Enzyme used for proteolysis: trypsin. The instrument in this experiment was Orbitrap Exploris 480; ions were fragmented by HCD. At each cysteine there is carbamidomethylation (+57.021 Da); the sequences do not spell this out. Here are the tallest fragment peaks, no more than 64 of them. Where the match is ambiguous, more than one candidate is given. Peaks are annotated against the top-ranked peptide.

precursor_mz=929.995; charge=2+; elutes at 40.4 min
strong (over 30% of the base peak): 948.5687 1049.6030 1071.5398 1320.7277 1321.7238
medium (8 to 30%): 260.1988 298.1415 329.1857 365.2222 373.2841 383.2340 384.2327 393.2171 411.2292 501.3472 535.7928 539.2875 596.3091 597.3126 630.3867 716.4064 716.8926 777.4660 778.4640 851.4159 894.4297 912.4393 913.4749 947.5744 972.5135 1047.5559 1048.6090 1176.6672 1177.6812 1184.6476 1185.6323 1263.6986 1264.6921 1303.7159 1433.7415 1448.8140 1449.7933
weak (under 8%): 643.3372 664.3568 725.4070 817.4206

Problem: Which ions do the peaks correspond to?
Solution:
- y2, 260.20
- y3, 373.28
- y4, 501.35
- y5, 630.39
- y6, 777.47
- y8, 947.57
- y9, 1048.61
- y10, 1176.67
- y11, 1263.70
- y12, 1320.73
- y13, 1448.81
- b3, 298.14
- b4, 411.23
- b5, 539.29
- b6, 596.31
- b9, 912.44
- y12-NH3, 1303.72
- b4-H2O, 393.22
- b9-H2O, 894.43
- a4, 383.23
- int SLQ, 329.19

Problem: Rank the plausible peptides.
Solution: [Gln->pyro-Glu]-QVSLQGSQTGLFEQILK
Estimated probability: 99%

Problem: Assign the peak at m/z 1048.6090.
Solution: The signal at m/z 1048.6090 corresponds to y9, namely the last 9 residues (TGLFEQILK), charge 1+.

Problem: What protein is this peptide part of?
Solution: Adenylate cyclase (MXAN_3956, Q1D5D7), residues 198 to 214.

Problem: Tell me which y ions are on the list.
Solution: y2, y3, y4, y5, y6, y8, y9, y10, y11, y12 and y13.